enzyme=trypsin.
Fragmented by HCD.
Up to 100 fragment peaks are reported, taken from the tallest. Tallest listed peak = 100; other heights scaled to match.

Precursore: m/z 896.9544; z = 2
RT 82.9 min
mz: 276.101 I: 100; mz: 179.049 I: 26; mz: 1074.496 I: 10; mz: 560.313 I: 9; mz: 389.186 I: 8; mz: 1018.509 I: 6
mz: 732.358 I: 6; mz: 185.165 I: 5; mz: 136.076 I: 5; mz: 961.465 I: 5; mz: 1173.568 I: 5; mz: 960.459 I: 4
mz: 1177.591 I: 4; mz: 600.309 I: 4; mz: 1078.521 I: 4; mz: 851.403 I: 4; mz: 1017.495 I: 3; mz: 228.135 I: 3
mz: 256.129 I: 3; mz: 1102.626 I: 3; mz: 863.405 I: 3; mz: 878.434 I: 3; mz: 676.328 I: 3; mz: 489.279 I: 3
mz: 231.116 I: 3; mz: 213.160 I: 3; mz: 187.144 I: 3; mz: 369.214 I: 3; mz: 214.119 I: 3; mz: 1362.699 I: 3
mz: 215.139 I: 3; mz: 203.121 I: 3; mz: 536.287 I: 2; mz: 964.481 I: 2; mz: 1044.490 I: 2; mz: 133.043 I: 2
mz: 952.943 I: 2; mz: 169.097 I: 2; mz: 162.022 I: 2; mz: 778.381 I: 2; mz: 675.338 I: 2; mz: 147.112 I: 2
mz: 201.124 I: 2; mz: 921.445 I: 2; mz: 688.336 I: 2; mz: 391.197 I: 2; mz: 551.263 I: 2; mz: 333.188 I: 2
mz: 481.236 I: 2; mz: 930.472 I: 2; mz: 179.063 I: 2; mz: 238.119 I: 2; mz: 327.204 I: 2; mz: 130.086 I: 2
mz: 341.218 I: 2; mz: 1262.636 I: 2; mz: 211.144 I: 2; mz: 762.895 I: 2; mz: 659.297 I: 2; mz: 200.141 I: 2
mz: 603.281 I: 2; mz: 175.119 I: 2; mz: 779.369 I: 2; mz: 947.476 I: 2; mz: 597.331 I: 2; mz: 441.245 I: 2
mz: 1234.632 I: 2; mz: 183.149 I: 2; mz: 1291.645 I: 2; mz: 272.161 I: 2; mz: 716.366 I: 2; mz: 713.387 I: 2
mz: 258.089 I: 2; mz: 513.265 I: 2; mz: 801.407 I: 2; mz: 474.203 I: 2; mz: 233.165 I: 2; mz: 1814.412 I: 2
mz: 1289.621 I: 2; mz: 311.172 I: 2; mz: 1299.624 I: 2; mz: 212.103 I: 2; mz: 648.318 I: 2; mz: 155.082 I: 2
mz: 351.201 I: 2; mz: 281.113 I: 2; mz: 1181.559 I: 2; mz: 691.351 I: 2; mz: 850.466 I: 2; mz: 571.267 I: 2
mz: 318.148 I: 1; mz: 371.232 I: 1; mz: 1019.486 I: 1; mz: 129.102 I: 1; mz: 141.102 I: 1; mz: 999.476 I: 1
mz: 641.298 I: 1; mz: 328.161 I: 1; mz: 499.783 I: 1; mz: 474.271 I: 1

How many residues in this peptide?
Length: 16 residues.

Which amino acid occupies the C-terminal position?
Cysteine, C.

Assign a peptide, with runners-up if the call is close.
VMSALGEYLNVNILPC(+57.02)
Probability correct: 99%

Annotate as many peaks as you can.
m/z 179.05: y1
m/z 276.10: y2
m/z 231.12: b2
m/z 318.15: b3
m/z 389.19: b4
m/z 688.34: b7
m/z 851.40: b8
m/z 964.48: b9
m/z 1078.52: b10
m/z 1177.59: b11
m/z 1291.65: b12
m/z 258.09: y2-H2O
m/z 203.12: a2
m/z 183.15: internal-LP-CO
m/z 200.14: internal-LN-CO
m/z 211.14: internal-LP
m/z 214.12: internal-NV
m/z 228.14: internal-LN
m/z 272.16: internal-SAL
m/z 327.20: internal-LNV
m/z 328.16: internal-NVN
m/z 341.22: internal-NIL
m/z 391.20: internal-YLN
m/z 441.25: internal-LNVN
m/z 133.04: C(cam) immonium
m/z 136.08: Y immonium

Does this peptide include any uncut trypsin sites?
No missed sites.

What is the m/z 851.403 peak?
Ion: b8. m/z: 851.403. Corresponds to the first 8 residues (VMSALGEY), charge 1+.

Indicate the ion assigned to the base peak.
The ion y2 accounts for m/z 276.101: the last 2 residues (PC), charge 1+.

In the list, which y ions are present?
y1 and y2.